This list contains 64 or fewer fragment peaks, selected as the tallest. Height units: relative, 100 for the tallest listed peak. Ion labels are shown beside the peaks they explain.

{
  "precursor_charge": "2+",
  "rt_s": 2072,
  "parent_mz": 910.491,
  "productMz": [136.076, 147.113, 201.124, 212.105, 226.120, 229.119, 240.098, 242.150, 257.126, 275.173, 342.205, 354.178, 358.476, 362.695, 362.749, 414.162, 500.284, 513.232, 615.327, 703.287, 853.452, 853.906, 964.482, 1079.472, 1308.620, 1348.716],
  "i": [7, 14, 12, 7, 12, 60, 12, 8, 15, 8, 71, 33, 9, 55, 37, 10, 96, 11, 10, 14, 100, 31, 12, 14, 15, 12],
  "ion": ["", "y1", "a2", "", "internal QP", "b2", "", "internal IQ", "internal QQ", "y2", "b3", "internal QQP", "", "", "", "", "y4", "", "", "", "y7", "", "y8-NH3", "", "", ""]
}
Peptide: DILIQQQQPQQPQQK
Chance of being right: 0.90
Other candidates: none in contention
PTMs: none | Chemical formula: C78H130N24O26 | Share of listed intensity explained: 64% | Backbone bonds with an ion: 6 of 14 | Measured neutral mass: 1818.967 Da | Stretches of unproven order: D1-I2, I4-Q8, P9-Q11, P12-Q13
Another precursor seems to contribute: NPSDVTKEEYNSFYK, 2+, precursor 910.93. Ions: b2 212.105, b4 414.162, b5 513.232, y8 1079.472, y10 1308.620

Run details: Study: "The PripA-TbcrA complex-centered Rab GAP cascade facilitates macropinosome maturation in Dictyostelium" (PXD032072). Sample species: Dictyostelium discoideum. The digesting enzyme was trypsin. Which instrument and fragmentation? Q Exactive and HCD.